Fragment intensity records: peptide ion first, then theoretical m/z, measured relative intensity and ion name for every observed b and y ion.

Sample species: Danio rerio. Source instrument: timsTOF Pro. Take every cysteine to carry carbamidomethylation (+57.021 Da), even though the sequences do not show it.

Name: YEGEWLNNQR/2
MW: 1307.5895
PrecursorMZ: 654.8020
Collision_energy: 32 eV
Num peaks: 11
293.11 82 b2
350.13 41 b3
417.22 12 y3
479.18 36 b4
531.26 53 y4
644.35 100 y5
665.26 30 b5
830.43 62 y6
959.47 28 y7
1016.49 70 y8
1145.53 32 y9

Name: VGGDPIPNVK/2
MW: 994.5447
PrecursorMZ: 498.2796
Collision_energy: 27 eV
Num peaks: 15
214.12 14 b3
246.18 9 y2
329.15 22 b4
360.22 17 y3
426.20 6 b5
457.28 100 y4
539.28 14 b6
570.36 18 y5
636.34 7 b7
667.41 49 y6
750.38 6 b8
782.44 14 y7
839.46 14 y8
849.45 15 b9
896.48 16 y9

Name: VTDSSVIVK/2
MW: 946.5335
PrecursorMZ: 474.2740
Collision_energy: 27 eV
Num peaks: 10
246.18 37 y2
359.27 47 y3
458.33 88 y4
490.21 100 b5
545.37 15 y5
589.28 64 b6
632.40 83 y6
702.37 53 b7
747.42 58 y7
848.47 41 y8

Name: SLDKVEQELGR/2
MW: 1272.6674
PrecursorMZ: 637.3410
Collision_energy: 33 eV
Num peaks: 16
232.14 51 y2
316.15 12 b3
345.22 50 y3
444.25 63 b4
474.27 75 y4
543.31 79 b5
602.33 82 y5
672.36 75 b6
731.37 100 y6
800.41 18 b7
830.44 66 y7
929.46 12 b8
958.53 28 y8
1042.54 66 b9
1073.56 17 y9
1099.56 29 b10

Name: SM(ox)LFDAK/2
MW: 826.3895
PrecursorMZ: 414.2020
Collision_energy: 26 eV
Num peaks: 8
218.15 21 y2
235.07 11 b2
333.18 77 y3
348.16 32 b3
480.25 93 y4
593.33 100 y5
610.25 10 b5
740.36 13 y6

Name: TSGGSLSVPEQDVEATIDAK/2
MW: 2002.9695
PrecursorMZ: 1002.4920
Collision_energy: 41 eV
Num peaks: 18
218.15 24 y2
333.18 25 y3
390.16 22 b5
446.26 20 y4
503.25 37 b6
547.31 49 y5
590.28 37 b7
618.35 18 y6
689.35 100 b8
747.39 13 y7
786.40 41 b9
846.46 7 y8
961.48 14 y9
1089.54 19 y10
1218.58 42 y11
1315.64 27 y12
1414.71 6 y13
1501.74 12 y14

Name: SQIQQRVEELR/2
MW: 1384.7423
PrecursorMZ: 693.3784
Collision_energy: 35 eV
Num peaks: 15
216.10 67 b2
288.20 56 y2
329.18 74 b3
417.25 58 y3
546.29 29 y4
585.30 31 b5
645.36 100 y5
741.40 40 b6
801.46 42 y6
840.47 13 b7
929.52 12 y7
969.51 41 b8
1057.57 56 y8
1098.55 78 b9
1211.64 13 b10

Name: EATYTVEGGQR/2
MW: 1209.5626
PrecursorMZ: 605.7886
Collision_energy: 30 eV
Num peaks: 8
201.09 47 b2
302.13 33 b3
417.22 37 y4
546.26 67 y5
645.33 100 y6
746.38 52 y7
909.44 47 y8
1010.49 43 y9

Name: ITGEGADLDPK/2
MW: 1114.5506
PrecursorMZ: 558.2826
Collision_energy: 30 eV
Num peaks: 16
215.14 39 b2
244.17 15 y2
359.19 29 y3
401.20 22 b4
458.22 33 b5
472.28 27 y4
529.26 13 b6
587.30 20 y5
644.29 44 b7
658.34 21 y6
715.36 51 y7
757.37 23 b8
844.40 28 y8
872.40 6 b9
901.43 100 y9
1002.47 37 y10

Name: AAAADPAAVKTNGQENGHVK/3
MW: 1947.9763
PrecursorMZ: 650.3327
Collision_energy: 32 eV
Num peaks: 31
214.12 32 b3
285.16 17 b4
383.24 18 y3
400.18 15 b5
406.21 8 y7 2+
434.72 24 y8 2+
440.26 27 y4
497.24 15 b6
541.29 24 b12 2+
554.30 13 y5
568.27 8 b7
606.31 27 y11 2+
639.31 3 b8
655.84 40 y12 2+
683.35 23 y6
691.36 24 y13 2+
726.88 36 y14 2+
775.41 100 y15 2+
811.41 8 y7
832.92 63 y16 2+
852.41 10 b18 2+
868.43 28 y8
868.44 43 y17 2+
903.96 19 y18 2+
939.48 13 y19 2+
967.52 15 b11
982.47 8 y9
1083.52 8 y10
1211.61 22 y11
1310.68 8 y12
1381.72 15 y13

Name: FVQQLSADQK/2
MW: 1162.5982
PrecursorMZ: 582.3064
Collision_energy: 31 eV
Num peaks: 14
247.14 8 b2
275.17 42 y2
375.20 22 b3
390.20 10 y3
461.24 21 y4
503.26 18 b4
548.27 100 y5
616.35 16 b5
661.35 62 y6
703.38 3 b6
789.41 27 y7
889.44 17 b8
917.47 59 y8
1016.54 3 y9

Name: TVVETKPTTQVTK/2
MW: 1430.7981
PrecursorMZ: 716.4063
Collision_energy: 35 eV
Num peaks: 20
201.12 44 b2
248.16 50 y2
300.19 53 b3
347.23 25 y3
429.23 66 b4
475.29 32 y4
530.28 40 b5
576.34 20 y5
658.38 40 b6
677.38 59 y6
755.43 18 b7
774.44 100 y7
902.53 8 y8
957.53 30 b9
1003.58 18 y9
1085.58 25 b10
1132.62 37 y10
1184.65 16 b11
1231.69 31 y11
1285.70 8 b12

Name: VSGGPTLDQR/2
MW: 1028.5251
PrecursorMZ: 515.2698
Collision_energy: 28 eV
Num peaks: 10
303.18 100 y2
418.20 50 y3
499.25 71 b6
531.29 39 y4
632.34 63 y5
729.39 44 y6
786.41 19 y7
843.43 60 y8
855.42 15 b9
930.46 89 y9

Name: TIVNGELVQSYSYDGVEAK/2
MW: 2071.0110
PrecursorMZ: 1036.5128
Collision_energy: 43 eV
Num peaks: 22
215.14 30 b2
218.15 12 y2
314.21 63 b3
347.19 58 y3
428.25 50 b4
446.26 37 y4
485.27 38 b5
503.28 51 y5
614.31 100 b6
618.31 57 y6
727.40 57 b7
781.37 42 y7
826.47 100 b8
868.40 88 y8
954.53 40 b9
1031.47 51 y9
1041.56 22 b10
1118.50 42 y10
1204.62 5 b11
1246.56 20 y11
1291.65 10 b12
1345.63 26 y12